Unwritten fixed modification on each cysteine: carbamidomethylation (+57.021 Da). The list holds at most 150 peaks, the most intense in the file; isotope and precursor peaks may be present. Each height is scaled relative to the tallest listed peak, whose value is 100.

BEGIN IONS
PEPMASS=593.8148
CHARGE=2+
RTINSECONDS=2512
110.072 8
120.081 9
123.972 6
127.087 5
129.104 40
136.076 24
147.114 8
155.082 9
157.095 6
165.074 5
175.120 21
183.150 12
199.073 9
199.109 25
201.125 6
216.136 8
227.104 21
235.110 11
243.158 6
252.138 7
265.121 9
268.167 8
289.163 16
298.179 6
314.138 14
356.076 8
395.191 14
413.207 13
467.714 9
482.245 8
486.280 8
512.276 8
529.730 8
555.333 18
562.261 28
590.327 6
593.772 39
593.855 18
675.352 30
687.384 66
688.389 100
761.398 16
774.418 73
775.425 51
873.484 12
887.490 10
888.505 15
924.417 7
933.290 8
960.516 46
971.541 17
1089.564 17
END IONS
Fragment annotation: 175.120 (y1), 289.163 (y3), 562.261 (y6), 675.352 (y7), 774.418 (y8), 873.484 (y9), 960.516 (y10), 1089.564 (y11), 227.104 (b2), 314.138 (b3), 413.207 (b4), 512.276 (b5), 395.191 (b4-H2O), 199.109 (a2), 775.425 (y8 M+1)
Peptide call: PESVVLGTDGGR (99%)
Theoretical neutral mass: 1185.5990 Da | Matched intensity: 41% | Cleavages seen: 8 of 11 | From protein: SEC23-interacting protein (SEC23IP, Q9Y6Y8) | Residues: 307-318 | Residues the ladder does not order: G7-D9

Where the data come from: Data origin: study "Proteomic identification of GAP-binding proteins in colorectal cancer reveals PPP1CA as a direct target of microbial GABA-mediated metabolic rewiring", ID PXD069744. Sample species: Homo sapiens. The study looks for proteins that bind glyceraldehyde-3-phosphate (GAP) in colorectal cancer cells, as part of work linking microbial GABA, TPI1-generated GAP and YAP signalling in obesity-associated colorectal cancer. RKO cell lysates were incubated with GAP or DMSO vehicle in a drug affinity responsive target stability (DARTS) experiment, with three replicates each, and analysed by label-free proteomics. The sample: strain: RKO; material: cell lysate; health: colorectal cancer; treatment: vehicle (DMSO). Protein cleavage by trypsin. Fragmentation was carried out by HCD, with Orbitrap Fusion Lumos as the instrument.